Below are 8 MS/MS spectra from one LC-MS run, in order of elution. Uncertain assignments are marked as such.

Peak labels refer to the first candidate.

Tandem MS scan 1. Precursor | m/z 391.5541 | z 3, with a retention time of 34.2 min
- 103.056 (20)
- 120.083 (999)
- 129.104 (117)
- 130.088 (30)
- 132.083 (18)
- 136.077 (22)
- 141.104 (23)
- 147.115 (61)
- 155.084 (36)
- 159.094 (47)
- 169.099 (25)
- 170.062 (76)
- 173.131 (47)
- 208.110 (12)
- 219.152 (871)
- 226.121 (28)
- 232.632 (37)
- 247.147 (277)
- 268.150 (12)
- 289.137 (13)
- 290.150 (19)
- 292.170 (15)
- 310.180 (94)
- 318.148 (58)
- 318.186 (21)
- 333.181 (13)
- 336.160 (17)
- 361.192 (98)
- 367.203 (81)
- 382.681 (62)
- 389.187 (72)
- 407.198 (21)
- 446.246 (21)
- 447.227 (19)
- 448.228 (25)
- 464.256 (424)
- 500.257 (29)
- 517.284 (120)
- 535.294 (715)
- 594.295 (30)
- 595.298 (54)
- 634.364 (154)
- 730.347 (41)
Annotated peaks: none made
Candidate: no reliable match
Precursor neutral mass: 1171.640 Da

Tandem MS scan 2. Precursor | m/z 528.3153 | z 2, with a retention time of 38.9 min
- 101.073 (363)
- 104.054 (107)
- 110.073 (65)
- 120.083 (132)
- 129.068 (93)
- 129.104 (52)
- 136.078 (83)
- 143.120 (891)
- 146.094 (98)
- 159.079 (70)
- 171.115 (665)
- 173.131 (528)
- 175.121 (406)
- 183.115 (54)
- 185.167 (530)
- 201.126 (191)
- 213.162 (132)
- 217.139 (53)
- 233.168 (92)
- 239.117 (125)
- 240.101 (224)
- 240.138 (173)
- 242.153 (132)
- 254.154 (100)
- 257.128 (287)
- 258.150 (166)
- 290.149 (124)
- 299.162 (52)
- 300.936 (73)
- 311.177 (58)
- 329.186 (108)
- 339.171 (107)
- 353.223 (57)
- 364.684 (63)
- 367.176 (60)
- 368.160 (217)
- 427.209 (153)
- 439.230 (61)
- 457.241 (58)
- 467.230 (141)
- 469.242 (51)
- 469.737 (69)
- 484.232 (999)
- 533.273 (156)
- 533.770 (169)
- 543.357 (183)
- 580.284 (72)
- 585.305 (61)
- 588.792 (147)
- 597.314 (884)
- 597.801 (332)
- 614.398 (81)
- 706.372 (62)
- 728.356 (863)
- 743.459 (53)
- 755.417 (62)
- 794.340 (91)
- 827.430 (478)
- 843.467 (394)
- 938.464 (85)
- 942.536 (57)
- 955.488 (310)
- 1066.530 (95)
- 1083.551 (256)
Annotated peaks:
- 543.357: y5
- 614.398: y6
- 843.467: y8
- 942.536: y9
- 213.162: b2
- 129.104: y1-H2O
- 185.167: a2
Candidate: LVDNAPSIVK - favoured, 70%
Precursor neutral mass: 1054.616 Da

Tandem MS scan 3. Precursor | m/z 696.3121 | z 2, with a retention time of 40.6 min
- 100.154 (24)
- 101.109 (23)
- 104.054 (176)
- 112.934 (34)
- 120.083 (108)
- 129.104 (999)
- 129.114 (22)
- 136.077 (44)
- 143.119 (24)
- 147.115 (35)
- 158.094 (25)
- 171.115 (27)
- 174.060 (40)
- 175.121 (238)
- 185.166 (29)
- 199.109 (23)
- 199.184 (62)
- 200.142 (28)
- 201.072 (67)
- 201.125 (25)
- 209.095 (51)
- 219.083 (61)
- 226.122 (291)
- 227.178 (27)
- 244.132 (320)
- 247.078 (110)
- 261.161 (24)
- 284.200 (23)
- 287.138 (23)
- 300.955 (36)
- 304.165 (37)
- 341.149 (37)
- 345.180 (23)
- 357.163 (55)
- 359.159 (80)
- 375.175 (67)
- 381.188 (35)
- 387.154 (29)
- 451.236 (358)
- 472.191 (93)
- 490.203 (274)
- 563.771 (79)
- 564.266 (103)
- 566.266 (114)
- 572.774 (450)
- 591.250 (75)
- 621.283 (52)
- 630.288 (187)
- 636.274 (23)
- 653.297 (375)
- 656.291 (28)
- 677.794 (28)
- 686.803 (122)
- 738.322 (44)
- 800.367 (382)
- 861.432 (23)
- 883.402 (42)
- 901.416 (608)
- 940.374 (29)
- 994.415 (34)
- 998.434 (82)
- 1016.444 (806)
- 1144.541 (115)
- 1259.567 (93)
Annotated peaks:
- 175.121: y1
- 304.165: y2
- 451.236: y3
- 566.266: y4
- 653.297: y5
- 800.367: y6
- 901.416: y7
- 1016.444: y8
- 1144.541: y9
- 572.774: y9++
- 1259.567: y10
- 630.288: y10++
- 247.078: b2
- 375.175: b3
- 490.203: b4
- 591.250: b5
- 738.322: b6
- 158.094: y1-NH3
- 287.138: y2-NH3
- 636.274: y5-NH3
- 883.402: y7-H2O
- 998.434: y8-H2O
- 563.771: y9-H2O++
- 564.266: y9-NH3++
- 621.283: y10-H2O++
- 357.163: b3-H2O
- 472.191: b4-H2O
- 219.083: a2
- 686.803: precursor-H2O++
- 244.132: internal-DK
- 345.180: internal-KDT
- 359.159: internal-DKD
- 101.109: imm K
- 104.054: imm M
- 120.083: imm F
- 129.114: imm R
Candidate: MDKDTFSDFER at M+1 - secure, 99%
Precursor neutral mass: 1390.610 Da (M+1 peak)

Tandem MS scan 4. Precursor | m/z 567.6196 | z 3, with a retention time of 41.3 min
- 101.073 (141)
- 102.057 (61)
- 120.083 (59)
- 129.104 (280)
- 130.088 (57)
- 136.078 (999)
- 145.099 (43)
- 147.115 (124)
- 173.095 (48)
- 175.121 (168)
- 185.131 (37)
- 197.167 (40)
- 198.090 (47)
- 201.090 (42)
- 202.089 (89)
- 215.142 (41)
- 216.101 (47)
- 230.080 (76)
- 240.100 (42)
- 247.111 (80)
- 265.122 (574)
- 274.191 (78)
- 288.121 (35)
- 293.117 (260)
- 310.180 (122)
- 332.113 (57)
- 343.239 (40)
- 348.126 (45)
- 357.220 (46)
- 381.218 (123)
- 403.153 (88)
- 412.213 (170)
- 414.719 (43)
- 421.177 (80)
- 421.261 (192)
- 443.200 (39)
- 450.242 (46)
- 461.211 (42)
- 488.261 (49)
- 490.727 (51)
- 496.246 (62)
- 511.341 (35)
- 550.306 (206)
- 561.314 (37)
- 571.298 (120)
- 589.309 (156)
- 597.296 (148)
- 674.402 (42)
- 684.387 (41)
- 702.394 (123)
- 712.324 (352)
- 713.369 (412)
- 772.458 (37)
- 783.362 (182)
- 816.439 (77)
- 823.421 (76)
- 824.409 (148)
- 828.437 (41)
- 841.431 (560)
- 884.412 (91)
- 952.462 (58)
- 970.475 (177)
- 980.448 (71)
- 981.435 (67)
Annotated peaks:
- 147.115: y1
- 310.180: y2
- 381.218: y3
- 496.246: y4
- 597.296: y5
- 712.324: y6
- 783.362: y7
- 884.412: y8
- 357.220: b3
- 488.261: b4
- 589.309: b5
- 702.394: b6
- 816.439: b7
- 129.104: y1-H2O
- 130.088: y1-NH3
- 980.448: y9-H2O
- 981.435: y9-NH3
- 490.727: y9-H2O++
- 571.298: b5-H2O
- 684.387: b6-H2O
- 450.242: b8-H2O++
- 561.314: a5
- 674.402: a6
- 288.121: internal-TAD
- 332.113: internal-DTD
- 348.126: internal-DMT
- 403.153: internal-ADTD
- 461.211: internal-IDMT
- 136.078: imm Y
Candidate: KIDMTLNTADTDAYK at M+1 - secure, 99%
Precursor neutral mass: 1699.837 Da (M+1 peak)

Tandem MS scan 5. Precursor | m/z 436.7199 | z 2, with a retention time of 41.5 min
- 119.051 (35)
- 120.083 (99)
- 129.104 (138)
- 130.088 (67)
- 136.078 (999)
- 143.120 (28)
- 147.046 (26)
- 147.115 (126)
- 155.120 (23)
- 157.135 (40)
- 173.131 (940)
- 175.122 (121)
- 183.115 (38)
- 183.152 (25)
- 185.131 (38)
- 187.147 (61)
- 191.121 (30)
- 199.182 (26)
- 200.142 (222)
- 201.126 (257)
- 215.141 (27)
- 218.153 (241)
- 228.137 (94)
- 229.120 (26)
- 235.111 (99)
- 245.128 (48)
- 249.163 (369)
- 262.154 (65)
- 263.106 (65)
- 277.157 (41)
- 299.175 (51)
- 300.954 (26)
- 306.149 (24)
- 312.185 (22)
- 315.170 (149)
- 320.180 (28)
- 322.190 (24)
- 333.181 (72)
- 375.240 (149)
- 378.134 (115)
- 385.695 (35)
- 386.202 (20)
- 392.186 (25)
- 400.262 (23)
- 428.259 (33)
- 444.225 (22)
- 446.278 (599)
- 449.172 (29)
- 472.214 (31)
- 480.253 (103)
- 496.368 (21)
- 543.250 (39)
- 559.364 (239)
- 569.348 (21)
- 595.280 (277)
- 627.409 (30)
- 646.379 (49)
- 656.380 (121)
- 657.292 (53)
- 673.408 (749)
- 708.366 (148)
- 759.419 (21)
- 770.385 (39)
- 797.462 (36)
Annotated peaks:
- 147.115: y1
- 218.153: y2
- 333.181: y3
- 480.253: y4
- 595.280: y5
- 708.366: y6
- 277.157: b2
- 392.186: b3
- 129.104: y1-H2O
- 130.088: y1-NH3
- 200.142: y2-H2O
- 201.126: y2-NH3
- 315.170: y3-H2O
- 249.163: a2
- 378.134: internal-DFD
- 449.172: internal-DFDA
- 120.083: imm F
- 136.078: imm Y
Candidate: YIDFDAK at M+1 - uncertain, 50%; or YLDFDAK at M+1 - uncertain, 50%
Mass alone cannot separate the I and L versions.
Precursor neutral mass: 871.425 Da (M+1 peak)

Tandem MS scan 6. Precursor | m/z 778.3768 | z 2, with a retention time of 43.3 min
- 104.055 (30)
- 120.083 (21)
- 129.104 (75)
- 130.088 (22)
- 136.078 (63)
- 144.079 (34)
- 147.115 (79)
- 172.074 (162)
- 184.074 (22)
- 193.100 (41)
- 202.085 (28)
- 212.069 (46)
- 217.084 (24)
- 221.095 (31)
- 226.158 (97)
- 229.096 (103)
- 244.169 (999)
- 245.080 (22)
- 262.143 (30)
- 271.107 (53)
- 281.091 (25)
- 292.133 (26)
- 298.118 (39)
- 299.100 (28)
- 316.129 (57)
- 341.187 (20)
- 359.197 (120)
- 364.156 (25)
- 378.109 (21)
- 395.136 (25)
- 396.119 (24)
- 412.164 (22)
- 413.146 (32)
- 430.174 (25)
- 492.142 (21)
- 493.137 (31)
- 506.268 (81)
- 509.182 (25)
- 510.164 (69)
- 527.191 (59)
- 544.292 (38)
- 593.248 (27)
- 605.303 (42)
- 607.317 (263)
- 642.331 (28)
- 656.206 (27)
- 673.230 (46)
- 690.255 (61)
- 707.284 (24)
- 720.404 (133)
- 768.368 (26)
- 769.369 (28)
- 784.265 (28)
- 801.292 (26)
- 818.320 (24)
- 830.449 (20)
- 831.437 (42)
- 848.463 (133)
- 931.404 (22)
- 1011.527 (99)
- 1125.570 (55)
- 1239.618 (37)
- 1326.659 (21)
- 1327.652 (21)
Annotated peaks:
- 147.115: y1
- 244.169: y2
- 359.197: y3
- 506.268: y4
- 607.317: y5
- 720.404: y6
- 848.463: y7
- 1011.527: y8
- 1125.570: y9
- 1239.618: y10
- 1326.659: y11
- 172.074: b2
- 229.096: b3
- 316.129: b4
- 430.174: b5
- 707.284: b7
- 129.104: y1-H2O
- 130.088: y1-NH3
- 226.158: y2-H2O
- 341.187: y3-H2O
- 830.449: y7-H2O
- 831.437: y7-NH3
- 212.069: b3-NH3
- 298.118: b4-H2O
- 299.100: b4-NH3
- 412.164: b5-H2O
- 413.146: b5-NH3
- 527.191: b6-NH3
- 690.255: b7-NH3
- 818.320: b8-NH3
- 931.404: b9-NH3
- 144.079: a2
- 184.074: internal-SN-H2O
- 202.085: internal-SN
- 292.133: internal-YQ
- 364.156: internal-TFD
- 120.083: imm F
- 136.078: imm Y
- 1327.652: y11 isotope
Candidate: NGGSNNYQITFDPK at M+1 - secure, 99%
Precursor neutral mass: 1554.739 Da (M+1 peak)

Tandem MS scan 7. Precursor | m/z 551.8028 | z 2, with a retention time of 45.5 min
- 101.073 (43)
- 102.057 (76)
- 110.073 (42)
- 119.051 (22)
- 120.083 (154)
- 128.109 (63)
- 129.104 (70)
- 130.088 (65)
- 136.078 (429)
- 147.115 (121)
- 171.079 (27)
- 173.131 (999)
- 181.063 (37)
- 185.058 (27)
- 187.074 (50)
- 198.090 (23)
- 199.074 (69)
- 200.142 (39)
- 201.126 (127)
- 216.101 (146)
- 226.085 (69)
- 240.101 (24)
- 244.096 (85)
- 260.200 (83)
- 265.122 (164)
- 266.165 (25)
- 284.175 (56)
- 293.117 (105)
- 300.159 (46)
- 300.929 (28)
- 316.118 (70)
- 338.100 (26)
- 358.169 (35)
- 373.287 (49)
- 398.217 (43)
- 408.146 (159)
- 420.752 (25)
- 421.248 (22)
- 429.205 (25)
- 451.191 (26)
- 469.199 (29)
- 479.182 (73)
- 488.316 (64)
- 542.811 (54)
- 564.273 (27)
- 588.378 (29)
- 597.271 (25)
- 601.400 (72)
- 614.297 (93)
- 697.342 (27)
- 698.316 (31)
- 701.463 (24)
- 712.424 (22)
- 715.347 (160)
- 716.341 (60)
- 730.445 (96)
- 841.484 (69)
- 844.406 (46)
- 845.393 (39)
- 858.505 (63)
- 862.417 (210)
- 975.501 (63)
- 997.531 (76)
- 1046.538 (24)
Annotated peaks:
- 147.115: y1
- 260.200: y2
- 373.287: y3
- 488.316: y4
- 601.400: y5
- 730.445: y6
- 858.505: y7
- 244.096: b2
- 129.104: y1-H2O
- 130.088: y1-NH3
- 841.484: y7-NH3
- 420.752: y7-H2O++
- 226.085: b2-H2O
- 216.101: a2
- 101.073: imm Q
- 102.057: imm E
Candidate: NEQELDILK at M+1 - secure, 99%
Source protein: Asparagine--tRNA ligase (asnS, A0A9Q3SYT0); Protein positions: 258-266; Precursor neutral mass: 1101.591 Da (M+1 peak)

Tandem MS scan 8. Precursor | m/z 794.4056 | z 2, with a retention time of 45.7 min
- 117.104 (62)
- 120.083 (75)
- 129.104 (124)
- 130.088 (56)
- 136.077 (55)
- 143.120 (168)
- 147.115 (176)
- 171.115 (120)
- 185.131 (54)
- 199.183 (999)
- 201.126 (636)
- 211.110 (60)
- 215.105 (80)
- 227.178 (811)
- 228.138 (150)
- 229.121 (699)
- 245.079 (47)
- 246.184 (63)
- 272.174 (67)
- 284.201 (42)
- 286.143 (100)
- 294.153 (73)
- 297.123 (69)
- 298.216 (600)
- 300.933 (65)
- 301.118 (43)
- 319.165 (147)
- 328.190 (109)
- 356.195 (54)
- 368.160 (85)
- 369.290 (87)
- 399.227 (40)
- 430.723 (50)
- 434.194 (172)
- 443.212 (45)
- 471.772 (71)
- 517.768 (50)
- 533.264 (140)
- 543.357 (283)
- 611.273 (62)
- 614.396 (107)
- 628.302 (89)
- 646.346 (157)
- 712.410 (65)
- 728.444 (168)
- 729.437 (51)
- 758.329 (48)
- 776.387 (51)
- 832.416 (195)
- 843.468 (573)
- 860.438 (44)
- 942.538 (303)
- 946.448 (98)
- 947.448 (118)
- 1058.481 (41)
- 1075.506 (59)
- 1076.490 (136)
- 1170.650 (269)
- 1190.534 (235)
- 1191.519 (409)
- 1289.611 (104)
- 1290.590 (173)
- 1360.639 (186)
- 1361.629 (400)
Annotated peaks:
- 147.115: y1
- 319.165: y3
- 434.194: y4
- 533.264: y5
- 646.346: y6
- 832.416: y8
- 947.448: y9
- 1076.490: y10
- 1191.519: y11
- 1290.590: y12
- 1361.629: y13
- 227.178: b2
- 298.216: b3
- 129.104: y1-H2O
- 130.088: y1-NH3
- 1058.481: y10-H2O
- 199.183: a2
- 143.120: internal-AV-CO
- 171.115: internal-AV
- 185.131: internal-IA
- 215.105: internal-VD
- 245.079: internal-DE
- 284.201: internal-IAV
- 286.143: internal-AVD
- 328.190: internal-IVD
- 399.227: internal-IAVD
Candidate: LIAVDEN[Deamidated]GEIVDGDK - secure, 98%
Precursor neutral mass: 1586.797 Da

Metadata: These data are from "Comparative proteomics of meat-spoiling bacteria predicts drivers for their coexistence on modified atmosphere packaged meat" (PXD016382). Cells lysed in 8 M urea by bead beating, reduced (DTT), alkylated (chloroacetamide), trypsin digested, desalted; nanoLC C18 50 min gradient on Q Exactive HF-X, DDA, HCD, positive mode, label-free quantification. Sample conditions: material: bacterial cells; medium: meat simulation medium; time: exponential growth phase. Protease: trypsin. Spectra from Q Exactive HF-X, fragmentation method HCD.